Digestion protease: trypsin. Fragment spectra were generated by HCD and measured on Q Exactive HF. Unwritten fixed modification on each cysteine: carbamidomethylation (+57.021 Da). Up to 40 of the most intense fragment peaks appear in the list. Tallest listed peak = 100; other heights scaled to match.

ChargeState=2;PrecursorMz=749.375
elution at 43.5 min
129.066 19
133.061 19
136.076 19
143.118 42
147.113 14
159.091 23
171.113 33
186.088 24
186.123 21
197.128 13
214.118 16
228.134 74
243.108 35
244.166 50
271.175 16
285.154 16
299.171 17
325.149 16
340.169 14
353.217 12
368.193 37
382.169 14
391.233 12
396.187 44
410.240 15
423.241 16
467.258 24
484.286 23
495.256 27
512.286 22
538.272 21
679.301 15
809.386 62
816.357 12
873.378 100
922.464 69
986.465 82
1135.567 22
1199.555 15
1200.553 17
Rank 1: GLGANVIGYDM(+15.99)FPK, probability 99%
Modified residues: oxidation on M11 | Elemental formula: C68H104N16O20S | Monoisotopic mass: 1496.7334 Da | Share of listed intensity explained: 76% | Cleavages seen: 10 of 13 | Measured neutral mass: 1496.735 Da
Peak annotations: 147.11 y1; 244.17 y2; 391.23 y3; 538.27 y4; 816.36 y6; 873.38 y7; 986.47 y8; 171.11 b2; 228.13 b3; 299.17 b4; 512.29 b6; 809.39 y7-CH4SO; 922.46 y8-CH4SO; 396.19 b5-NH3; 495.26 b6-NH3; 143.12 a2; 271.18 a4; 484.29 a6; 129.07 int GA; 186.09 int AN; 186.12 int NV-CO; 214.12 int NV; 243.11 int GAN; 285.15 int ANV; 136.08 imm Y